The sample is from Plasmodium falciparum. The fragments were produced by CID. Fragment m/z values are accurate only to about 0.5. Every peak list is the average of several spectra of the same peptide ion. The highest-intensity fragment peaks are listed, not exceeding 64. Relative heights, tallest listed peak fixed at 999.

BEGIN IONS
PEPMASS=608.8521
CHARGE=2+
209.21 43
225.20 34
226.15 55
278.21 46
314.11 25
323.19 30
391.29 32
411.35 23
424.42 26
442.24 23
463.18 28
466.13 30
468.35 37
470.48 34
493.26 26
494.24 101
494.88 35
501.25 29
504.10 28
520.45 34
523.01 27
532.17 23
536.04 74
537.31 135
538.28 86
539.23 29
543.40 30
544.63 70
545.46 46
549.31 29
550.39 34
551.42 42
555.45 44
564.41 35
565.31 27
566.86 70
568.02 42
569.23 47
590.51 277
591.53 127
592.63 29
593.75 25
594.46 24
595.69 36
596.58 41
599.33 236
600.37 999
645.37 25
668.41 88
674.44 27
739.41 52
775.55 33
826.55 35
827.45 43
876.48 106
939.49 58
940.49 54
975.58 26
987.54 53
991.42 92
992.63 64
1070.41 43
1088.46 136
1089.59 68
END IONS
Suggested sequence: KPDTTAVIIMK
Est. probability: 0.99
Calculated mass: 1215.6897 Da
Order taken from the database: A6-I8, M10-K11
Fragment matches:
1088.46: y10
876.48: y8
991.42: y9
1089.59: y10 isotope
939.49: b9
226.15: b2
278.21: y2
209.21: b2-17
826.55: b8
775.55: y7
391.29: y3
543.40: b5
323.19: b3-18
674.44: y6
442.24: b4